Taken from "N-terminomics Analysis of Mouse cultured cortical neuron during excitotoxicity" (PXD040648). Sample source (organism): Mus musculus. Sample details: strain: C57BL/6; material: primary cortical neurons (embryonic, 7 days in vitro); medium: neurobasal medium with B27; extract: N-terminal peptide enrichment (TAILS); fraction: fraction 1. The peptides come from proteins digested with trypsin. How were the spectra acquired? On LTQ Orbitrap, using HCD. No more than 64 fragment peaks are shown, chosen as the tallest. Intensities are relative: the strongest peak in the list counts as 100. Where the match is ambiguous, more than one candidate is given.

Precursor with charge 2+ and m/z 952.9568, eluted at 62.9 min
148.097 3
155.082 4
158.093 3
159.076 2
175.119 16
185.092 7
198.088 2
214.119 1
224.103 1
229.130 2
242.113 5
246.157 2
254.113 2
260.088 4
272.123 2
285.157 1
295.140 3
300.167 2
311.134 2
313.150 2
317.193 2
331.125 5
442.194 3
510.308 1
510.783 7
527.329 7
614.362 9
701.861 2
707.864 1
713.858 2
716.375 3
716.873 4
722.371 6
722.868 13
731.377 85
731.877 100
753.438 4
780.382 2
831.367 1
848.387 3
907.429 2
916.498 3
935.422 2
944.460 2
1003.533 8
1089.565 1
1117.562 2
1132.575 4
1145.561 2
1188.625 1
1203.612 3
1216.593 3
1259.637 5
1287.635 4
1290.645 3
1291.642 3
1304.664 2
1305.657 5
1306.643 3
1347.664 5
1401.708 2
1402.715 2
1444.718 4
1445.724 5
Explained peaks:
175.119 → y1
246.157 → y2
317.193 → y3
527.329 → y5
614.362 → y6
510.783 → y9 2+
731.377 → y14 2+
185.092 → b2
272.123 → b3
158.093 → y1-NH3
229.130 → y2-NH3
300.167 → y3-NH3
510.308 → y5-NH3
753.438 → y7-NH3
916.498 → y8-NH3
1003.533 → y9-NH3
1132.575 → y10-NH3
1203.612 → y11-NH3
1290.645 → y12-NH3
1347.664 → y13-NH3
1444.718 → y14-NH3
722.371 → y14-H2O 2+
722.868 → y14-NH3 2+
780.382 → y15-NH3 2+
254.113 → b3-H2O
311.134 → b4-H2O
155.082 → internal PG
159.076 → internal AS
224.103 → internal PGS-H2O
242.113 → internal PGS
260.088 → internal SGD
313.150 → internal PGSA
331.125 → internal ASGD
442.194 → internal PGSAE
731.877 → y14 2+ isotope
1291.642 → y12-NH3 isotope
1445.724 → y14-NH3 isotope
Peptide: (+42.01)-AASGDPGSAESYRSPLAAR (confidence 99%)
PTMs: acetylation on the N-terminus; Chemical formula: C79H125N25O30; Theoretical neutral mass: 1903.9024 Da; Intensity explained: 84%; Bond coverage: 9 of 18; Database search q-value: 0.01; Organism: Mus musculus; Precursor neutral mass: 1903.899 Da